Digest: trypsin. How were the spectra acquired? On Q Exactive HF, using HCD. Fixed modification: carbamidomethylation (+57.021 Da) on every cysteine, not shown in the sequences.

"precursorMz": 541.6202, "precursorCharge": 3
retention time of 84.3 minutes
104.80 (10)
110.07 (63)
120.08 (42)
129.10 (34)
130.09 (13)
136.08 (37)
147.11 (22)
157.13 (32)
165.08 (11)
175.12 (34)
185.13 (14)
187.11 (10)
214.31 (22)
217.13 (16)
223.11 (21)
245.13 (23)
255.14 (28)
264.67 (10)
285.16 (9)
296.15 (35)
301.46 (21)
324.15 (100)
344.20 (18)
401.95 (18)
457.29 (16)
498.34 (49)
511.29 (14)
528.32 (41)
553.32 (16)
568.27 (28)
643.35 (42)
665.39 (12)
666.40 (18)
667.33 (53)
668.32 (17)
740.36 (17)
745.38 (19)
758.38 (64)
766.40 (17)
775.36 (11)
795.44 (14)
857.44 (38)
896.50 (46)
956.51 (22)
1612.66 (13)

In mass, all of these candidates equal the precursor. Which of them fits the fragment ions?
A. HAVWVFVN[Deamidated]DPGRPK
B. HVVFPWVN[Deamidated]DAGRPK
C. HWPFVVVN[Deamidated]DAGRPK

Candidate C: HWPFVVVN[Deamidated]DAGRPK. Matches among the b and y ions: 2 for A, 8 for B and 12 for C.

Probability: 99%
Peak identities: 147.11 is y1, 457.29 is y4, 528.32 is y5, 264.67 is y5²⁺, 643.35 is y6, 758.38 is y7, 857.44 is y8, 956.51 is y9, 324.15 is b2, 568.27 is b4, 667.33 is b5, 766.40 is b6, 129.10 is y1-H2O, 130.09 is y1-NH3, 740.36 is y7-H2O, 296.15 is a2, 217.13 is internal PF-CO, 245.13 is internal PF, 110.07 is immonium H, 120.08 is immonium F